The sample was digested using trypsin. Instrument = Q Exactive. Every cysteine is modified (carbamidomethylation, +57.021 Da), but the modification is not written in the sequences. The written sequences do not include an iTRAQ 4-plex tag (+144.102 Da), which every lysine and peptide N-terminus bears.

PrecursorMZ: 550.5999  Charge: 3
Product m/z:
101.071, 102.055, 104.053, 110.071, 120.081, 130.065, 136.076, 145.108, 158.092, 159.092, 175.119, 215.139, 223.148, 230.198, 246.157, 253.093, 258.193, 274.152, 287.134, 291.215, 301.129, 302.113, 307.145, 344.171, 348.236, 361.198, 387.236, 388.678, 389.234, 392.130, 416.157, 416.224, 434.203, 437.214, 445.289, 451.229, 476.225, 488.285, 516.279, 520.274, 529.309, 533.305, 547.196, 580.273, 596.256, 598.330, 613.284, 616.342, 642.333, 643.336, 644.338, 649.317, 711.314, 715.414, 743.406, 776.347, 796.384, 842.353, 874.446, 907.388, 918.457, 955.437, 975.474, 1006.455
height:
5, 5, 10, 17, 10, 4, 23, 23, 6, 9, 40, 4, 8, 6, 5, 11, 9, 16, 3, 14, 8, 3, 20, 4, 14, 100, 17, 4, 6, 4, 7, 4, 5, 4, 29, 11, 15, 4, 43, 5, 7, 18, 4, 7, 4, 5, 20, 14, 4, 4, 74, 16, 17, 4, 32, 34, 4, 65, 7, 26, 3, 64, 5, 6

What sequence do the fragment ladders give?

The precursor's neutral mass is 1648.778 Da, given m/z 550.5999 and charge 3+.

y series, reading in from the C-terminus, initial value water plus a proton (19.018):
y1 175.119: +156.101 = R
y2 361.198: +186.079 = W
y3 476.225: +115.027 = D
y4 613.284: +137.059 = H
y5 776.347: +163.063 = Y
y6 907.388: +131.041 = M
y7 1006.455: +99.067 = V
From the last y ion to the whole peptide (MH+): 643.33 = an open gap

b ladder, starting at 1.007 for a proton, read from the N-terminus:
b1 274.152: +273.145 = E with the terminal +144.10
b2 387.236: +113.084 = L/I
b3 516.279: +129.043 = E
b4 644.338: +128.059 = Q
b5 743.406: +99.068 = V
b6 874.446: +131.040 = M

Peptide match EIEQVMYHDWR; calc. mass 1648.779 Da. The ladders do not distinguish L from I.

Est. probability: 0.99
Fragment matches: y2 361.198, b4 644.338, b3 516.279, y1 175.119, y5 776.347, b5 743.406, y6 907.388, tag ion 145.108, imm. Y 136.076, y4 613.284, y4^2+ 307.145, b2 387.236, imm. H 110.071, b1 274.152, y3 476.225, a4 616.342, internal-HD 253.093, imm. M 104.053, imm. W 159.092, internal-YH 301.129, internal-YHD 416.157, b6 874.446, y1-17 158.092, y7 1006.455, imm. Q 101.071, imm. E 102.055, a1 246.157, y2-17 344.171, y4-17 596.256, a5 715.414, a3 488.285, y5^2+ 388.678, internal-MYHD 547.196, internal-DW 302.113